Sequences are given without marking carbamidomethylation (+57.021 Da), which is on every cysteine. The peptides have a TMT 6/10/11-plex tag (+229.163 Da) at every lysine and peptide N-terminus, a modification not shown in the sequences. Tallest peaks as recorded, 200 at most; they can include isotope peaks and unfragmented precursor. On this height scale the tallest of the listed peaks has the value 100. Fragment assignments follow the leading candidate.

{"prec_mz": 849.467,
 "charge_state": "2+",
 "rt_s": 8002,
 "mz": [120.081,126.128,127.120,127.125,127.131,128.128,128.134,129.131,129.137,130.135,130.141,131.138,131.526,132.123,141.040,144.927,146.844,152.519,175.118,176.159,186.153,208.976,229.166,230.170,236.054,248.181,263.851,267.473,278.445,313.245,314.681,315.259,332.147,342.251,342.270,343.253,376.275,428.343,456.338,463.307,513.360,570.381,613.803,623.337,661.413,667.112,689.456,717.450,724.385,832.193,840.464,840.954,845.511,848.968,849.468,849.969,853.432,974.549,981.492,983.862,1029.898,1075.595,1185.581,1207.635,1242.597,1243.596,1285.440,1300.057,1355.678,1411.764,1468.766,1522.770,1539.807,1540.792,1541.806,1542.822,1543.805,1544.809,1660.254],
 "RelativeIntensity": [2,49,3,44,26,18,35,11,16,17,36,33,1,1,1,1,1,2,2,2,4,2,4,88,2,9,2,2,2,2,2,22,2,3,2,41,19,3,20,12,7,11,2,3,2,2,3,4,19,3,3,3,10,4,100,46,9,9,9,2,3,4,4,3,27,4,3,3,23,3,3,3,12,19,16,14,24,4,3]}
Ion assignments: 376.275 [y1] | 463.307 [y2] | 623.337 [y3] | 724.385 [y4] | 853.432 [y5] | 981.492 [y6] | 1185.581 [y8] | 1242.597 [y9] | 1355.678 [y10] | 343.253 [b1] | 456.338 [b2] | 513.360 [b3] | 570.381 [b4] | 717.450 [b5] | 845.511 [b6] | 974.549 [b7] | 1075.595 [b8] | 315.259 [a1] | 428.343 [a2] | 689.456 [a5] | 840.464 [prec-H2O++] | 840.954 [prec-NH3++] | 849.468 [prec++] | 120.081 [F immonium] | 230.170 [tag ion] | 126.128 [tag reporter] | 127.120 [tag reporter] | 127.125 [tag reporter] | 127.131 [tag reporter] | 128.128 [tag reporter] | 128.134 [tag reporter] | 129.131 [tag reporter] | 129.137 [tag reporter] | 130.135 [tag reporter] | 130.141 [tag reporter] | 131.138 [tag reporter] | 849.969 [prec++ 13C] | 1243.596 [y9 13C]
Candidate sequences:
* LLGGFQETCSK - 99%
Molecular formula: C69[13C]8H126N16[15N]2O22S; Theoretical neutral mass: 1696.9224 Da; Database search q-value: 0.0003; Protein match: Guanine nucleotide-binding protein-like 3 (GNL3, Q9BVP2); Protein's organism: Homo sapiens; Neutral mass: 1696.919 Da

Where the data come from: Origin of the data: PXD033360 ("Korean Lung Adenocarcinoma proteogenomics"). The sample derives from Homo sapiens. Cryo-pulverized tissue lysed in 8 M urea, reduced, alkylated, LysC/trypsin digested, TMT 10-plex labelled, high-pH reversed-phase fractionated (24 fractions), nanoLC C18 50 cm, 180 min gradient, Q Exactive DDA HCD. The sample: material: lung tissue; clinical group: never-smoker lung adenocarcinoma without EGFR or ALK alteration; extract: tryptic peptides, high-pH reversed-phase fraction, global proteome; fraction: 12. Cleavage enzyme: trypsin. Run on Q Exactive, fragmented with HCD.